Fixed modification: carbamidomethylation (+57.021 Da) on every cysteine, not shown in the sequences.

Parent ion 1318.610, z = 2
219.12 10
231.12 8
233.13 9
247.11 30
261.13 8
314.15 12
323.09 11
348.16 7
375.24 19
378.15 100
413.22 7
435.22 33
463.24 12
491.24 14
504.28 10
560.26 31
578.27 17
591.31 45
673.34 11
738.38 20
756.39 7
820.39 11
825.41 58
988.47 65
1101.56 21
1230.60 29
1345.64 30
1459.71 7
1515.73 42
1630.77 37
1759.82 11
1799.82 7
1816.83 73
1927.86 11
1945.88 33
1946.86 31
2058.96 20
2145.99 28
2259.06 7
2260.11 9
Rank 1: M[Oxidation]VMISLEGEDGLDEIYSFSESLR [more likely than not]; or MVM[Oxidation]ISLEGEDGLDEIYSFSESLR [less likely]
Protein's organism: Homo sapiens; Observed mass: 2635.205 Da
Peak assignments (first sequence):
m/z 378.15: b3
m/z 1816.83: y16
m/z 988.47: y8
m/z 825.41: y7
m/z 591.31: y5
m/z 1515.73: y13
m/z 1630.77: y14
m/z 1945.88: y17
m/z 560.26: b5-H2O
m/z 1345.64: y11
m/z 247.11: b2
m/z 1230.60: y10
m/z 2145.99: y19
m/z 1101.56: y9
m/z 2058.96: y18
m/z 738.38: y6
m/z 375.24: y3
m/z 578.27: b5
m/z 491.24: b4
m/z 314.15: b3-CH4SO
m/z 463.24: a4
m/z 1759.82: y15
m/z 673.34: b6-H2O
m/z 1927.86: y17-H2O
m/z 820.39: b7
m/z 219.12: a2
m/z 504.28: y4
m/z 231.12: internal-VM
m/z 2259.06: y20
m/z 756.39: b7-CH4SO
m/z 1799.82: y16-NH3

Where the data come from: The origin of the sample is Homo sapiens. The sample: treatment: SP1 motif DNA; method: label-free. Proteolysis: trypsin. The peptide ions were fragmented by HCD.